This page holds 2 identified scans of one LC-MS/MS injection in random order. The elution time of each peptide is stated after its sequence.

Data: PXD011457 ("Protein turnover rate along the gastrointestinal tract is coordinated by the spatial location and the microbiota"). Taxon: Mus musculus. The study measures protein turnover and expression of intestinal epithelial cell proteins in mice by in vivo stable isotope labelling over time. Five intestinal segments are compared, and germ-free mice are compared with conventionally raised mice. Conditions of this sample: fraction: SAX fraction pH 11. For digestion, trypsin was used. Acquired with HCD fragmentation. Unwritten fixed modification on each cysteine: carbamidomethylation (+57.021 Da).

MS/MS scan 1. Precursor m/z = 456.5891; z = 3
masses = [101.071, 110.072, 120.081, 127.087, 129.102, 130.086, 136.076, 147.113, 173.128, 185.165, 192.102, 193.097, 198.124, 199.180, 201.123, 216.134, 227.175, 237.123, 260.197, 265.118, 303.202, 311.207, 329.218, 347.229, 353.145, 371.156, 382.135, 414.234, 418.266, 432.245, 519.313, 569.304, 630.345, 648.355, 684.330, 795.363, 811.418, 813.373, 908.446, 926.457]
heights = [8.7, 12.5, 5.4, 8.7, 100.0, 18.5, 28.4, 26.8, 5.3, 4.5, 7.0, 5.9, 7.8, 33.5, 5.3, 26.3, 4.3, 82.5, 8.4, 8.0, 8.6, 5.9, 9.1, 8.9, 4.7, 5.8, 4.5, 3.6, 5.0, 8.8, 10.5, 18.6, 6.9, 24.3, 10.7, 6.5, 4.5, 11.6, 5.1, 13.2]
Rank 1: IISKIEN[+0.9840]HEGVK
Assignment confidence: almost certain
Fragment assignments:
m/z 110.072: immonium H
m/z 129.102: y1-H2O
m/z 130.086: y1-NH3
m/z 147.113: y1
m/z 199.180: a2
m/z 227.175: b2
m/z 303.202: y3
m/z 311.207: internal ISK-H2O
m/z 329.218: internal ISK
m/z 382.135: internal EN[+0.9840]H
m/z 414.234: y4-H2O
m/z 432.245: y4
m/z 569.304: y5
m/z 684.330: y6
m/z 795.363: y7-H2O
m/z 813.373: y7
m/z 908.446: y8-H2O
m/z 926.457: y8
RT: 20.7 min

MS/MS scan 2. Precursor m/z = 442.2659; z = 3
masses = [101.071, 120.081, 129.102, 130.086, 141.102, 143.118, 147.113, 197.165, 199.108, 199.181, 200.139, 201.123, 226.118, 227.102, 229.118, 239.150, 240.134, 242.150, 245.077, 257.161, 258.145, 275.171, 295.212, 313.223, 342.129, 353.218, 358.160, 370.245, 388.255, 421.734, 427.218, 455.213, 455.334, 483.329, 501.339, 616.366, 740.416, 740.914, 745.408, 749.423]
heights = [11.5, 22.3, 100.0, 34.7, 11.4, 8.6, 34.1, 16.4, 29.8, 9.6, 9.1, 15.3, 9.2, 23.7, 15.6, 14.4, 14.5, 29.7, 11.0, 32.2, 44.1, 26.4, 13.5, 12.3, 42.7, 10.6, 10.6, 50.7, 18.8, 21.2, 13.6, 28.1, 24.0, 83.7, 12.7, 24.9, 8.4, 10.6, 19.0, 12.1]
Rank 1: KAIGLPEDLIQK
Assignment confidence: almost certain
Fragment assignments:
m/z 101.071: immonium Q
m/z 129.102: y1-H2O
m/z 130.086: y1-NH3
m/z 147.113: y1
m/z 199.108: internal PE-CO
m/z 200.139: b2
m/z 201.123: internal DL-CO
m/z 227.102: internal PE
m/z 229.118: internal DL
m/z 242.150: internal IQ
m/z 245.077: internal ED
m/z 257.161: y2-H2O
m/z 258.145: y2-NH3
m/z 275.171: y2
m/z 295.212: b3-H2O
m/z 313.223: b3
m/z 342.129: internal PED
m/z 353.218: b4-NH3
m/z 358.160: internal EDL
m/z 370.245: b4
m/z 388.255: y3
m/z 421.734: y7++
m/z 455.213: internal LPED
m/z 455.334: a5
m/z 483.329: b5
m/z 501.339: y4
m/z 616.366: y5
m/z 745.408: y6
RT: 77.1 min